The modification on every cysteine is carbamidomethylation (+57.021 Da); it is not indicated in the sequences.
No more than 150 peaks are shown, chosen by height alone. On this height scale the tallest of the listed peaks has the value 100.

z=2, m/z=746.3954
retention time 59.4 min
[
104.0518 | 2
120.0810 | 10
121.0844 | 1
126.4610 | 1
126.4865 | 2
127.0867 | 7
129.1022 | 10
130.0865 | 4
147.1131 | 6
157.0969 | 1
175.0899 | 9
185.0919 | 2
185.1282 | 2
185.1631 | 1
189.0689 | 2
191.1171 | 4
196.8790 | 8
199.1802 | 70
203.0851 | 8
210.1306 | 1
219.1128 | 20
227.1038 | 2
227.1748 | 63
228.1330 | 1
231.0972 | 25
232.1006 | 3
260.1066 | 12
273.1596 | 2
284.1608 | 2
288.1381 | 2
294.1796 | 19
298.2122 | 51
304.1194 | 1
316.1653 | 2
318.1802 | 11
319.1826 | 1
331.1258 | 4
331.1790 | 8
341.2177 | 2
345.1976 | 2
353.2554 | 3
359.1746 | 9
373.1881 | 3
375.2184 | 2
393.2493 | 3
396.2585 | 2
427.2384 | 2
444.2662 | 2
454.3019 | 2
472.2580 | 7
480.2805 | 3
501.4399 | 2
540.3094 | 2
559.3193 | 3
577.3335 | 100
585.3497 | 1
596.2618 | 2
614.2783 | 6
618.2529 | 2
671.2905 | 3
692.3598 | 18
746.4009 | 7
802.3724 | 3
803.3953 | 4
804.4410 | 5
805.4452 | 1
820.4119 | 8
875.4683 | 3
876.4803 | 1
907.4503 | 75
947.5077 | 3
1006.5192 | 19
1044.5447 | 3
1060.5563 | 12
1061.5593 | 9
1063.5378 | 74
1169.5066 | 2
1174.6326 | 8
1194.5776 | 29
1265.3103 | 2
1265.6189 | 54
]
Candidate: LIAMGVSQDPSVFK
Confidence in the match: 0.99
Elemental formula: C67H110N16O20S | Protein match: Septin-type G domain-containing protein (SMACR_00919, A0A8S8ZRU6) | Position in protein: 352-365 | Measured neutral mass: 1490.776 Da
Fragment annotation: y1 at 147.1131 | y2 at 294.1796 | y3 at 393.2493 | y4 at 480.2805 | y5 at 577.3335 | y6 at 692.3598 | y7 at 820.4119 | y8 at 907.4503 | y9 at 1006.5192 | y10 at 1063.5378 | y11 at 1194.5776 | y12 at 1265.6189 | b2 at 227.1748 | b3 at 298.2122 | y1-H2O at 129.1022 | y1-NH3 at 130.0865 | y5-H2O at 559.3193 | y7-NH3 at 803.3953 | a2 at 199.1802 | p 2+ at 746.4009 | internal GV at 157.0969 | internal AM-CO at 175.0899 | internal PS at 185.0919 | internal IA at 185.1282 | internal MG at 189.0689 | internal AM at 203.0851 | internal AMG at 260.1066 | internal PSV at 284.1608 | internal MGV at 288.1381 | internal SQD at 331.1258 | internal AMGV at 359.1746 | internal IAMG at 373.1881 | imm(M) at 104.0518 | imm(F) at 120.0810 | imm(F) iso1 at 121.0844

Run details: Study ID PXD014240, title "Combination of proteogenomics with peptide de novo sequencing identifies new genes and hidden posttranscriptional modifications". This one is from Sordaria macrospora. Recorded for this sample: strain: R19027 (wild type); genotype: wild type; genome: PRJNA391581; material: mycelium; time: 7 days; medium: BMM liquid medium; method: trypsin digestion, pH 8. Digestion of the proteins employed trypsin.